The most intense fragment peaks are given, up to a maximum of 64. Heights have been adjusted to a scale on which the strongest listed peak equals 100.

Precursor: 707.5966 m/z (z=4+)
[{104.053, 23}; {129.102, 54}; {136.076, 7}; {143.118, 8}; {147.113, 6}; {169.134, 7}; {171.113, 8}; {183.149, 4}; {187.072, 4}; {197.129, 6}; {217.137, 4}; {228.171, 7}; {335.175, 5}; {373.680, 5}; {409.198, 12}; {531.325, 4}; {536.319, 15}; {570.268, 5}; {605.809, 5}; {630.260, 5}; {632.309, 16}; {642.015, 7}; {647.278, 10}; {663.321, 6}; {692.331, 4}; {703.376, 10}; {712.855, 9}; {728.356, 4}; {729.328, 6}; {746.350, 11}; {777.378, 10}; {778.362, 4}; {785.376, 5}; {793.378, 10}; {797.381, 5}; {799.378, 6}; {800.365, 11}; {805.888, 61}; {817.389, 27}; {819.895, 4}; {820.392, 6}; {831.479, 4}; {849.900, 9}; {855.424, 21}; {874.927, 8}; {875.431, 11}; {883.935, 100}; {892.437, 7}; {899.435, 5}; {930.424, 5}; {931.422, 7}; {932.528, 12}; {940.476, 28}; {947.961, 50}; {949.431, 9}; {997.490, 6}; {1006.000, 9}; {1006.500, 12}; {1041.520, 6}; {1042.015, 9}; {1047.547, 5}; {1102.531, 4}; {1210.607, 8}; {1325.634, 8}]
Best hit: AVM(ox)TNGGVAMIGVGEVDYDTKGDRVEK
Assignment confidence: 99%
Competing matches: nothing close
Calculated monoisotopic mass: 2826.3528 Da
Precursor error: +1.6 ppm
Intensity explained: 71%
Bonds covered: 18 of 26
Species: Methanococcus maripaludis
Residues the ladder does not order: A1-V2, M3-G7, G22-D23, R24-E26
Peaks accounted for: [(104.053, "Imm-M"), (129.102, "y1-H2O"), (136.076, "Imm-Y"), (143.118, "a2"), (147.113, "y1"), (171.113, "b2"), (187.072, "int. GE"), (531.325, "y4"), (605.809, "y10^2"), (630.260, "b7-NH3"), (647.278, "b7"), (663.321, "y11^2"), (703.376, "y6"), (712.855, "y12^2"), (729.328, "b8-NH3"), (746.350, "b8"), (777.378, "y13^2"), (797.381, "y14-NH3^2"), (799.378, "b9-H2O"), (800.365, "b9-NH3"), (805.888, "y14^2"), (817.389, "b9"), (831.479, "y7"), (855.424, "y15^2"), (874.927, "y16-H2O^2"), (875.431, "y16-H2O^2 13C"), (883.935, "y16^2"), (930.424, "b10-H2O"), (932.528, "y8"), (940.476, "y17^2"), (997.490, "y18-NH3^2"), (1006.000, "y18^2"), (1006.500, "y18^2 13C"), (1041.520, "y19^2"), (1042.015, "y19^2 13C"), (1047.547, "y9"), (1210.607, "y10"), (1325.634, "y11")]

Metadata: The study covers Nitratidesulfovibrio vulgaris str. Hildenborough and Methanococcus maripaludis S2. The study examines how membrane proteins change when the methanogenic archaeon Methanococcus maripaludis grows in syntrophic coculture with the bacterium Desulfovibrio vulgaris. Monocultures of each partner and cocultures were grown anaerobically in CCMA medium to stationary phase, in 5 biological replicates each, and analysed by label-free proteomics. The sample: treatment: monoculture; material: whole cells; medium: CCMA medium, anaerobic, 37 °C; time: stationary phase. For digestion, trypsin was used. Note that the data were acquired on Orbitrap Exploris 480 with HCD fragmentation.